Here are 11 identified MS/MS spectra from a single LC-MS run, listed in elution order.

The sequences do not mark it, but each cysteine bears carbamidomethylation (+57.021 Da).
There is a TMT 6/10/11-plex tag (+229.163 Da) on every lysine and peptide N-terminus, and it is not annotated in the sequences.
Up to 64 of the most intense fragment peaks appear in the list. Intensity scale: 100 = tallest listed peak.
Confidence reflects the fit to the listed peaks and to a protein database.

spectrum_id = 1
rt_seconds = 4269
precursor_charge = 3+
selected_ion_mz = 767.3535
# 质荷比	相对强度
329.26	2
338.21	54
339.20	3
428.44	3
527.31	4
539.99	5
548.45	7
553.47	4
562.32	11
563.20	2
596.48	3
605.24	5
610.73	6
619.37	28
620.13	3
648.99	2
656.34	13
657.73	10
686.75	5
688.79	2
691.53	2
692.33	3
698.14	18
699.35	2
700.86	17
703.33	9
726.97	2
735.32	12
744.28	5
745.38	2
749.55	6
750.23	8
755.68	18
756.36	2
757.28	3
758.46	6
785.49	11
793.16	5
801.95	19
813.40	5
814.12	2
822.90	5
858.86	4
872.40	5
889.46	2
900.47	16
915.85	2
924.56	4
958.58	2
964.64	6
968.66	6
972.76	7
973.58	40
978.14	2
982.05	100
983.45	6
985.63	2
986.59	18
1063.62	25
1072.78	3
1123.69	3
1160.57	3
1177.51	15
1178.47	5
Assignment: VVVEESNHNYSDNMDYR
Assignment confidence: 0.99
Alternative assignments: none
Fragment matches:
329.26	b1
338.21	y2
428.44	b2
527.31	b3
562.32	b8++
619.37	b9++
656.34	b4
657.73	y10++
698.14	y5
700.86	b10++
735.32	b11-H2O++
758.46	y12++
785.49	b5
801.95	b12++
813.40	y6
822.90	y13++
872.40	b6
900.47	y7
924.56	b14++
968.66	b7-H2O
982.05	b15++
986.59	b7 or y16++
1063.62	b16++ or y8
1123.69	b8
1177.51	y9
1178.47	y9 isotope

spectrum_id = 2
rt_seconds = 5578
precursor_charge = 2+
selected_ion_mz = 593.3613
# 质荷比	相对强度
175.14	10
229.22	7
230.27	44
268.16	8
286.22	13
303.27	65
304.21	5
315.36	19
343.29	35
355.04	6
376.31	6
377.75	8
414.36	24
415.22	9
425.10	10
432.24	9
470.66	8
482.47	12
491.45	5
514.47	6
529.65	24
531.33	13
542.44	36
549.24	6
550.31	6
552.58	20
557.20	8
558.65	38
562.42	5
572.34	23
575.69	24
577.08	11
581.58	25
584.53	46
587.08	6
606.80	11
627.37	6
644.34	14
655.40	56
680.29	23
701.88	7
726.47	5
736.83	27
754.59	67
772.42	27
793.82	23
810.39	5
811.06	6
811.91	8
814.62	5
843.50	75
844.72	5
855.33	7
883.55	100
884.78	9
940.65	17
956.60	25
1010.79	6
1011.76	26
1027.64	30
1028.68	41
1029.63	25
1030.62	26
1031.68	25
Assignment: LAQLVEGAR
Assignment confidence: 0.99
Alternative assignments: none
Fragment matches:
175.14	y1
229.22	y2-NH3
286.22	y3-NH3
303.27	y3
315.36	a1
343.29	b1
414.36	b2
432.24	y4
514.47	a3
531.33	y5
542.44	b3
584.53	precursor-H2O++
627.37	y6-NH3
644.34	y6
655.40	b4
726.47	a5
754.59	b5
772.42	y7
843.50	y8
883.55	b6
940.65	b7
1011.76	b8

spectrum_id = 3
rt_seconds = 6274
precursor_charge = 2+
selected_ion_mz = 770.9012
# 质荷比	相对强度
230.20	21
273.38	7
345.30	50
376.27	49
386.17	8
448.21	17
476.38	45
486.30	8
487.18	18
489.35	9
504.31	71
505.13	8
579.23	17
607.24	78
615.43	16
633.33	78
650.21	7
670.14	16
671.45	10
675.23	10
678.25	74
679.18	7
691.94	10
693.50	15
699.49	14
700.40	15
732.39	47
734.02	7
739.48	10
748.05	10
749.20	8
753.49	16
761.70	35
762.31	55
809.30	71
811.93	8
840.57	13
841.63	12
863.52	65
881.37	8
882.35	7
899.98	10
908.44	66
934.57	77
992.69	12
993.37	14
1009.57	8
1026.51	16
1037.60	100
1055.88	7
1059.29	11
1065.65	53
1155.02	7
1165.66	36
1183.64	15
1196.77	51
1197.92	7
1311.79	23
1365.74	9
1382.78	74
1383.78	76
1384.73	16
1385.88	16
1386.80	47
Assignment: DMMAMVEQK
Assignment confidence: 0.99
Alternative assignments: none
Fragment matches:
345.30	b1
376.27	y1
448.21	a2
476.38	b2
486.30	y2-H2O
504.31	y2
505.13	y2 isotope
579.23	a3
607.24	b3
615.43	y3-H2O
633.33	y3
650.21	a4
678.25	b4
679.18	b4 isotope
732.39	y4
762.31	precursor-H2O++
809.30	b5
863.52	y5
908.44	b6
934.57	y6
1009.57	a7
1037.60	b7
1065.65	y7
1165.66	b8
1196.77	y8
1197.92	y8 isotope

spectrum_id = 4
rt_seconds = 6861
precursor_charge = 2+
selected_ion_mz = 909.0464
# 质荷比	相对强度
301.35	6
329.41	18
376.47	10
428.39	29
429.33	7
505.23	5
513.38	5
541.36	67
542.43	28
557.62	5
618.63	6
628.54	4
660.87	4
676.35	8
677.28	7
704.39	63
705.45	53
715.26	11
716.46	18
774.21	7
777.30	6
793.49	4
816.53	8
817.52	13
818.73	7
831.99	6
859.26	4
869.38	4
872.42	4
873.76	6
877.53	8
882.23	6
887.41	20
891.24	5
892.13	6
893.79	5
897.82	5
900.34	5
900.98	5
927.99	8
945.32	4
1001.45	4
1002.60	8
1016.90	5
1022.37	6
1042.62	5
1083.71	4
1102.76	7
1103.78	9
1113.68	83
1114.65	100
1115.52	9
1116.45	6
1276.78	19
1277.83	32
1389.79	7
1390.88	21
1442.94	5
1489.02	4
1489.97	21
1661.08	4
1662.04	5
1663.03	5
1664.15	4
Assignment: VVLYPAETPIEK
Assignment confidence: 0.99
Alternative assignments: none
Fragment matches:
301.35	a1
329.41	b1
376.47	y1
428.39	b2
429.33	b2 isotope
505.23	y2
513.38	a3
541.36	b3
542.43	b3 isotope
557.62	y8++
618.63	y3
676.35	a4
704.39	b4
715.26	y4
816.53	y5
872.42	b6
1001.45	b7
1102.76	b8
1113.68	y8
1276.78	y9
1389.79	y10
1489.02	y11

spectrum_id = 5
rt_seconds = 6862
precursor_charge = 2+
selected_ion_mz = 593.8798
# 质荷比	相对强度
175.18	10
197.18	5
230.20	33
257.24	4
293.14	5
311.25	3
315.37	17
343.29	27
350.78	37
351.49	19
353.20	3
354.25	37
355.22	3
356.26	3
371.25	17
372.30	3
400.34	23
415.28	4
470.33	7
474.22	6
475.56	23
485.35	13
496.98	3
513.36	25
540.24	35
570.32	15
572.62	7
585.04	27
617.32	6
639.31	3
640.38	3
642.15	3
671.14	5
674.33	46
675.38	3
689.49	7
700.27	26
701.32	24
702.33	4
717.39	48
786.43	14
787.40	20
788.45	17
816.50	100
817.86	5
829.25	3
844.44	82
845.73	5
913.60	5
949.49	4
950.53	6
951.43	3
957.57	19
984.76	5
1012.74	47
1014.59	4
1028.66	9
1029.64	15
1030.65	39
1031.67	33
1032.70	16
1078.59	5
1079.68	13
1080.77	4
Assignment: LGIGFVPVR
Assignment confidence: 0.99
Alternative assignments: none
Fragment matches:
175.18	y1
257.24	y2-NH3
315.37	a1
343.29	b1
353.20	y3-H2O
354.25	y3-NH3
355.22	y3-NH3 isotope
371.25	y3
400.34	b2
470.33	y4
485.35	a3
513.36	b3
570.32	b4
585.04	precursor-H2O++
617.32	y5
674.33	y6
675.38	y6 isotope
689.49	a5
717.39	b5
787.40	y7
816.50	b6
844.44	y8
913.60	b7
1012.74	b8

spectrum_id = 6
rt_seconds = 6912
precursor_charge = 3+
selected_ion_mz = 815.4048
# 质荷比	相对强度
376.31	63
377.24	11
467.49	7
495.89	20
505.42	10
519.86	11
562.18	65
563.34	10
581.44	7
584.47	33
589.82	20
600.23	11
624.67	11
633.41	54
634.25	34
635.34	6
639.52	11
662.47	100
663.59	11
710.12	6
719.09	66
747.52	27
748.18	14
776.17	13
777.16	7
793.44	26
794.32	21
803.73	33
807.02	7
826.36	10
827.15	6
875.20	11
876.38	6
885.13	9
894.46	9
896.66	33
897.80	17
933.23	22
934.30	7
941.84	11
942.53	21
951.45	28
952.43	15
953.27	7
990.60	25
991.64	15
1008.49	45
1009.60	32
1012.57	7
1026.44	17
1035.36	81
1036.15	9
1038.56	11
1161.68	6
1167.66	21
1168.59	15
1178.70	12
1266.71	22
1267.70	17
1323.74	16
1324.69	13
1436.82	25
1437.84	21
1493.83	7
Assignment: SPSVCDYEVGIGGTCAWK
Assignment confidence: 0.99
Alternative assignments: none
Fragment matches:
376.31	y1
377.24	y1 isotope
519.86	b7++
562.18	y2
563.34	y2 isotope
584.47	b8++
589.82	y9++
600.23	b4
633.41	y3
639.52	y10++
662.47	b10++
710.12	b11-H2O++
719.09	b11++
747.52	b12++
776.17	b13++
793.44	y4
826.36	b14++
894.46	y5
941.84	b16++
951.45	y6
952.43	y6 isotope
990.60	y7-H2O
991.64	y7-H2O isotope
1008.49	y7
1009.60	y7 isotope
1035.36	b17++
1038.56	b7
1161.68	y9-NH3
1167.66	b8
1168.59	b8 isotope
1178.70	y9
1266.71	b9
1267.70	b9 isotope
1323.74	b10
1324.69	b10 isotope
1436.82	b11
1437.84	b11 isotope
1493.83	b12

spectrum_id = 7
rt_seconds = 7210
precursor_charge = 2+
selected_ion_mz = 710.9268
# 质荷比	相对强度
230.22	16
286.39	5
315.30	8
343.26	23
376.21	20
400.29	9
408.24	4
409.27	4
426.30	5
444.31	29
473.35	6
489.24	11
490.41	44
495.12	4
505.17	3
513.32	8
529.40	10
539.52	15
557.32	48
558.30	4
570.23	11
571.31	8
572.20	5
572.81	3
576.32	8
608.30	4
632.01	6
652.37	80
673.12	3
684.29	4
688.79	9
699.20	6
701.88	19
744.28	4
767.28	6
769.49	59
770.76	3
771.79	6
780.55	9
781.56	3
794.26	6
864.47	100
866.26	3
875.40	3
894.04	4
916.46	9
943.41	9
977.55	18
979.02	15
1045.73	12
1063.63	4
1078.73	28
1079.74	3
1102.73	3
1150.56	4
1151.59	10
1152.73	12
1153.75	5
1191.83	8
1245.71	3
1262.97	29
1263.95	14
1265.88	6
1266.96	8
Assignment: LTLPDFEK
Assignment confidence: 0.99
Alternative assignments: none
Fragment matches:
315.30	a1
343.26	b1
376.21	y1
426.30	b2-H2O
444.31	b2
489.24	y6++
505.17	y2
529.40	a3
557.32	b3
558.30	b3 isotope
652.37	y3
701.88	precursor-H2O++
769.49	b5
864.47	y5
916.46	b6
977.55	y6
1078.73	y7
1079.74	y7 isotope

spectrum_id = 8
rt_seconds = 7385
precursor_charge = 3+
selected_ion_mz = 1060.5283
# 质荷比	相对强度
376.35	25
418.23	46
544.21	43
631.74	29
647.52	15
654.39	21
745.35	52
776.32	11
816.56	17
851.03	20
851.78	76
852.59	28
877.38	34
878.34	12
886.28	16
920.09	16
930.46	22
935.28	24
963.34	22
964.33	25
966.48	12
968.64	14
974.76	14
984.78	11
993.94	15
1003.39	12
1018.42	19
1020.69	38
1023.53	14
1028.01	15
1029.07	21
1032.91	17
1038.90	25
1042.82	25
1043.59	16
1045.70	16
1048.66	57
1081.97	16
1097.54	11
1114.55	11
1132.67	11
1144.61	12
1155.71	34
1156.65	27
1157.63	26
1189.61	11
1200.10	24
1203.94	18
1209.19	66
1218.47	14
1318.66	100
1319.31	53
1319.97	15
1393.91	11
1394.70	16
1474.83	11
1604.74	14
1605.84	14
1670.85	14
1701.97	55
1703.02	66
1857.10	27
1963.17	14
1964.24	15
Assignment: GEQMTTPGSYIEFSVSM(+15.99)ATTANSPAK
Assignment confidence: 0.90
Alternative assignments: none
Fragment matches:
376.35	y1
544.21	y3 or b3
745.35	y5
776.32	b5
816.56	y6
877.38	b6
878.34	b6 isotope
920.09	b15-H2O++
963.34	b16-H2O++
1003.39	a8
1018.42	y8
1081.97	b18++
1209.19	b21-H2O++
1218.47	b21++ or y10-H2O
1318.66	y23++ or b23++
1394.70	b11
1670.85	b13

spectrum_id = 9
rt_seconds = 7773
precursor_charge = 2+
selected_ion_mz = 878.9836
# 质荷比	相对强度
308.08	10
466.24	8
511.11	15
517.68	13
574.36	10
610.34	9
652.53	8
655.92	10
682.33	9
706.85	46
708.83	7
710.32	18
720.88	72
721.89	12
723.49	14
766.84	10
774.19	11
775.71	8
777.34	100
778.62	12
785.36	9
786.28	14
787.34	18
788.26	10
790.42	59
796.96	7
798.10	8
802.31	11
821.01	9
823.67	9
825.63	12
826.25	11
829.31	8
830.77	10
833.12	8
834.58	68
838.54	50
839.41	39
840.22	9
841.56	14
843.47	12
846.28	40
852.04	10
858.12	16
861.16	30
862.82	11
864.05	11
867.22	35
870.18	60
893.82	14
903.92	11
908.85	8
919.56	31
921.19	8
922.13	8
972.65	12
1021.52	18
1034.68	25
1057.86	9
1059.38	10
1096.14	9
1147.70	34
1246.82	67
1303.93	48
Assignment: EGFFQPVLVGHINA
Assignment confidence: 0.99
Alternative assignments: none
Fragment matches:
610.34	y6
710.32	b4
720.88	b11++
723.49	y7
834.58	b13++
838.54	b5
870.18	precursor-H2O++
919.56	y9
1034.68	b7
1147.70	b8
1246.82	b9
1303.93	b10

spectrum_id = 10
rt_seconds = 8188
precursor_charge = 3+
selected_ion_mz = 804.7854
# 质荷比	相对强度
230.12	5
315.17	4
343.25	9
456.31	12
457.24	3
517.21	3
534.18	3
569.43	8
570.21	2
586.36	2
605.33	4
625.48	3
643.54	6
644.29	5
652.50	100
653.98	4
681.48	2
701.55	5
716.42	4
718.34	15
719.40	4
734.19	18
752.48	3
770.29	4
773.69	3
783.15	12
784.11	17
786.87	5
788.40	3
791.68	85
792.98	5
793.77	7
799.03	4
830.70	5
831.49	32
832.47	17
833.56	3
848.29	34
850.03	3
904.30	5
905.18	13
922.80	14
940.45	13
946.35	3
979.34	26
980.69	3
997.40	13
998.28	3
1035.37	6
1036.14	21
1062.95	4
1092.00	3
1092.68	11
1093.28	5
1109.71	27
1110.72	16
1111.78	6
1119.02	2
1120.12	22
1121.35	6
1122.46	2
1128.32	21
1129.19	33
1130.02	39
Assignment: LILFDYDKVELANMNR
Assignment confidence: 0.99
Alternative assignments: none
Fragment matches:
315.17	a1
343.25	b1
456.31	b2
457.24	b2 isotope
517.21	y4-NH3
534.18	y4
569.43	b3
605.33	y5
652.50	y9++
716.42	b4
718.34	y6
719.40	y6 isotope
734.19	b8++
791.68	y11++
831.49	b5
832.47	b5 isotope
848.29	b10++
922.80	y13++
940.45	b12++
979.34	y14++
997.40	b13++
1109.71	b7
1110.72	b7 isotope

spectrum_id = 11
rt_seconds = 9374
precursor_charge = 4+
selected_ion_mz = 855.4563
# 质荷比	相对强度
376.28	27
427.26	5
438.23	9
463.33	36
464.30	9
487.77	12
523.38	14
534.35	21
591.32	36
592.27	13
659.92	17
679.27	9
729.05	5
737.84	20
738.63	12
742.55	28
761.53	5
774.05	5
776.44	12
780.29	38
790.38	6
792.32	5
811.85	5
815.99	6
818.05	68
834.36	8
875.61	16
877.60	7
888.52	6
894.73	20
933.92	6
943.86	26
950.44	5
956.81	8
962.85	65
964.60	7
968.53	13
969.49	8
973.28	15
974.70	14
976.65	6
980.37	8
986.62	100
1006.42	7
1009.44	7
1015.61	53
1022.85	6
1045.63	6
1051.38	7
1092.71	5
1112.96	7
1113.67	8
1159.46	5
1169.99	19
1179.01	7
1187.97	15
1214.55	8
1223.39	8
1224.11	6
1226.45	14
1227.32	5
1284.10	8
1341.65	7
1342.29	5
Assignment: VDAFNVVAGDTGVDYDKLIDDFGASK
Assignment confidence: 0.99
Alternative assignments: none
Fragment matches:
376.28	y1
438.23	b6++
463.33	y2
464.30	y2 isotope
487.77	b7++
523.38	b8++
534.35	y3
591.32	y4
592.27	y4 isotope
659.92	b11++
737.84	b13++
776.44	b5
875.61	b6
950.44	y7-H2O
968.53	y7
969.49	y7 isotope
973.28	y13++
974.70	b7
1022.85	y14++
1045.63	b8
1051.38	y15++
1092.71	y16-H2O++
1169.99	b18++
1187.97	y18++
1223.39	y19++
1226.45	b19++
1284.10	b20++

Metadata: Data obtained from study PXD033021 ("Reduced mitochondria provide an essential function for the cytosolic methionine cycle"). In terms of species, the sample is from Paratrimastix pyriformis. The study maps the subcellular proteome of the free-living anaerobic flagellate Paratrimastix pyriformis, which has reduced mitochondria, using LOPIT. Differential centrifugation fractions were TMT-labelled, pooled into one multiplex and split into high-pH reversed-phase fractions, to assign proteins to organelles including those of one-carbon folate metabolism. Sample conditions: material: cells; tmt channels: differential centrifugation subcellular fractions (LOPIT). Enzyme: trypsin. Instrument = Orbitrap Fusion; fragmentation = CID. Expect fragment mass errors of up to 0.5 m/z.